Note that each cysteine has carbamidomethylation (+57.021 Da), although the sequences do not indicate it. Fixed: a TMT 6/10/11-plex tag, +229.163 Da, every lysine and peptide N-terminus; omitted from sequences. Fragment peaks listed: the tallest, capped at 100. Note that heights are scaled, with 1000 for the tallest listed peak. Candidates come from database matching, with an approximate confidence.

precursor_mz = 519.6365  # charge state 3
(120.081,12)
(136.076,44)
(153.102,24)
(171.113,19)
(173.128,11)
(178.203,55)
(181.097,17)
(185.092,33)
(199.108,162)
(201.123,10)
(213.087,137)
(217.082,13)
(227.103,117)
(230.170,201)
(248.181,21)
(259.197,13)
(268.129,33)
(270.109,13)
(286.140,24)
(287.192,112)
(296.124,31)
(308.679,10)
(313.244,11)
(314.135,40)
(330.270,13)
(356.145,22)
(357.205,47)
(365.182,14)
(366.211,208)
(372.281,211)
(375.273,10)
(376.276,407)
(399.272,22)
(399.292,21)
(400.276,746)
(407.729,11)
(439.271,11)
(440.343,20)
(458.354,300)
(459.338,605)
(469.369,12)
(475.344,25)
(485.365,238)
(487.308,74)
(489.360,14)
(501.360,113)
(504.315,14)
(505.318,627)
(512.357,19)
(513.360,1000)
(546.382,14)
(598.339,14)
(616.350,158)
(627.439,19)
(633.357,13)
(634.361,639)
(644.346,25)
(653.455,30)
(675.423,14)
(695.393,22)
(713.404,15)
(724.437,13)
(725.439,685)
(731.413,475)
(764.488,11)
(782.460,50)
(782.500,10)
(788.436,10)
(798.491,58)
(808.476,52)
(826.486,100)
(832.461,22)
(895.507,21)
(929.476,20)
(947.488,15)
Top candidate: GLIPDTPEEK 0.99
Formula: C64[13C]8H119N13[15N]2O22
Intensity explained: 79%
Backbone bonds with an ion: 9 of 9
From protein: Serine racemase (Srr, Q9QZX7)
Location: 66-75
Organism: Mus musculus
Assignments:
  171.113 internal-TP-CO
  181.097 internal-TP-H2O
  185.092 internal-PD-CO
  199.108 internal-TP
  213.087 internal-PD
  217.082 internal-DT
  227.103 internal-PE
  230.170 intact tag
  259.197 a1
  287.192 b1
  296.124 internal-PDT-H2O
  308.679 y3-H2O 2+
  314.135 internal-PDT
  356.145 internal-PEE
  357.205 y4-H2O 2+
  366.211 y4 2+
  372.281 a2
  376.276 y1
  400.276 b2
  407.729 y5-H2O 2+
  485.365 a3
  487.308 y2-H2O
  505.318 y2
  513.360 b3
  616.350 y3-H2O
  634.361 y3
  713.404 y4-H2O
  725.439 b5
  731.413 y4
  798.491 a6
  808.476 b6-H2O
  826.486 b6
  832.461 y5
  929.476 y6-H2O
  947.488 y6

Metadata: The sample under study is from Mus musculus. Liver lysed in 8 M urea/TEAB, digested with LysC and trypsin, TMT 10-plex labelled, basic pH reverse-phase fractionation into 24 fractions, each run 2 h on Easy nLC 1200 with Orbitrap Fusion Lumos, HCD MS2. Sample details: run type: fraction series; material: liver; genotype: Hlcs floxed; time: 24 h fasted; tmt mix: eGFP-injected control and iCre-injected Hlcs liver knockout; fraction: 1. The proteins were cleaved with trypsin. The instrument in this experiment was Orbitrap Fusion Lumos; ions were fragmented by HCD.